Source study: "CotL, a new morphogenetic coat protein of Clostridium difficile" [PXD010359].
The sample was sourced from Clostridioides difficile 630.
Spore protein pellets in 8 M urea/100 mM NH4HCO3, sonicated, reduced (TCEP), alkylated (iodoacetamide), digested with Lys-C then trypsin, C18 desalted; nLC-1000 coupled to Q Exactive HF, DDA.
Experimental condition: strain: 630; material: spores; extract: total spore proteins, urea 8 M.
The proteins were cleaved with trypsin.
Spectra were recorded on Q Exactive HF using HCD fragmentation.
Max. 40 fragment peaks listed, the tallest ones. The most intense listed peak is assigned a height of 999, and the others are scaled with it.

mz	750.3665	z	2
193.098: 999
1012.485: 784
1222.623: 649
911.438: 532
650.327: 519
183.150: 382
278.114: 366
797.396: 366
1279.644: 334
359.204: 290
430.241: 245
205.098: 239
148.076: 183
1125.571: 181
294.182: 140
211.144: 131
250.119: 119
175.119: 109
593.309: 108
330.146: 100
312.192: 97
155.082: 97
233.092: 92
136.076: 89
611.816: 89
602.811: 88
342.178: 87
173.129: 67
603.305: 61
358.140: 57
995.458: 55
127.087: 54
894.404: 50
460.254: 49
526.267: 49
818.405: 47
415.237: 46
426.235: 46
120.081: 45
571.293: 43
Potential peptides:
  (cam)-YGPLTNFGYAPSR: very likely
Mods: carbamidomethylation on the N-terminus
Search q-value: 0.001
Protein: Spore coat peptide assembly protein CotJB 2 (cotJB2, Q181Y6)
Position in protein: 58-70
Taxon: Clostridioides difficile
Measured neutral mass: 1498.718 Da
Peaks accounted for: 120.081 (immonium F), 127.087 (internal GP-CO), 136.076 (immonium Y), 155.082 (internal GP), 175.119 (y1), 183.150 (internal PL-CO), 193.098 (a1), 205.098 (internal FG), 211.144 (internal PL), 250.119 (a2), 278.114 (b2), 294.182 (internal PLT-H2O), 312.192 (internal PLT), 342.178 (y3-NH3), 359.204 (y3), 426.235 (internal PLTN), 430.241 (y4), 571.293 (b5-H2O), 593.309 (y5), 602.811 (y11-H2O^2), 603.305 (y11-NH3^2), 611.816 (y11^2), 650.327 (y6), 797.396 (y7), 894.404 (y8-NH3), 911.438 (y8), 995.458 (y9-NH3), 1012.485 (y9), 1125.571 (y10), 1222.623 (y11), 1279.644 (y12)